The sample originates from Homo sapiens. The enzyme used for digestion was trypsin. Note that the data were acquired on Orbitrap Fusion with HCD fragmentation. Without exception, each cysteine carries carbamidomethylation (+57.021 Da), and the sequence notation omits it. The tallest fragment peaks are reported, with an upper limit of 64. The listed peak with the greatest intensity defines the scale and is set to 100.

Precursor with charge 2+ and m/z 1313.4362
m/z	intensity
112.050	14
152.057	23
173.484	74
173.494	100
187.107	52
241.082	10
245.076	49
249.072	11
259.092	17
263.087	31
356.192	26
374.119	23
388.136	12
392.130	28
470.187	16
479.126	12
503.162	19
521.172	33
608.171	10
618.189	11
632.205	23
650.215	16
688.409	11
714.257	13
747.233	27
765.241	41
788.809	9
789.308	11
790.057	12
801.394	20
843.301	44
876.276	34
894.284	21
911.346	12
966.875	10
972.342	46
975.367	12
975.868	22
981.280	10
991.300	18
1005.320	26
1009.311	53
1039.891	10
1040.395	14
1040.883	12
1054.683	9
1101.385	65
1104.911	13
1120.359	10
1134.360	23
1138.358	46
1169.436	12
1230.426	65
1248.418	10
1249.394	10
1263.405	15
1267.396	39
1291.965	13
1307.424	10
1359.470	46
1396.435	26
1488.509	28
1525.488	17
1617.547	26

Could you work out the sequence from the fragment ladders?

Precursor record: m/z 1313.4362 | charge 2+ | neutral mass 2624.858 Da.

y series | from C-terminus | start H2O + H+ (19.018):
y2 263.087: +244.069 = a gap consistent with D + E, or M(+15.99) + P
y3 392.130: +129.043 = E
y4 521.172: +129.042 = E
y5 650.215: +129.043 = E
y6 765.241: +115.026 = D
y7 894.284: +129.043 = E
y8 1009.311: +115.027 = D
y9 1138.358: +129.047 = E
y10 1267.396: +129.038 = E
y11 1396.435: +129.039 = E
y12 1525.488: +129.053 = E
What is left from the last y ion to MH+: 1100.38 = residues left unassigned

b series, N-terminal residue first, counted from a proton (1.007):
b(n) 470.187: +469.180 = residues left unassigned
b(n) 714.257: +244.070 = a gap consistent with D + E, or M(+15.99) + P
b(n) 843.301: +129.044 = E
b(n) 972.342: +129.041 = E
b(n) 1101.385: +129.043 = E
b(n) 1230.426: +129.041 = E
b(n) 1359.470: +129.044 = E
b(n) 1488.509: +129.039 = E
b(n) 1617.547: +129.038 = E

From these steps alone: (469.180 Da)(244.070 Da)EEEEEEEDEDEEE(244.069 Da).

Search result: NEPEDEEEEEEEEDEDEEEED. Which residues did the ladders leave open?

469.180: NEPE, 469.181 by calculation
244.070: DE, 244.070 by calculation
244.069: ED, 244.070 by calculation
Whole peptide: calculated 2624.853 Da, measured 2624.858.

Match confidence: firm, 99%
Peak annotations:
* 241.082 = internal EE-18
* 245.076 = y2-18
* 259.092 = internal EE
* 263.087 = y2
* 374.119 = y3-18
* 388.136 = internal EEE
* 392.130 = y3
* 470.187 = b4
* 503.162 = y4-18
* 521.172 = y4
* 632.205 = y5-18
* 650.215 = y5
* 714.257 = b6
* 747.233 = y6-18
* 765.241 = y6
* 843.301 = b7
* 876.276 = y7-18
* 894.284 = y7
* 972.342 = b8
* 991.300 = y8-18
* 1009.311 = y8
* 1101.385 = b9
* 1138.358 = y9
* 1230.426 = b10
* 1249.394 = y10-18
* 1267.396 = y10
* 1359.470 = b11
* 1396.435 = y11
* 1488.509 = b12
* 1525.488 = y12
* 1617.547 = b13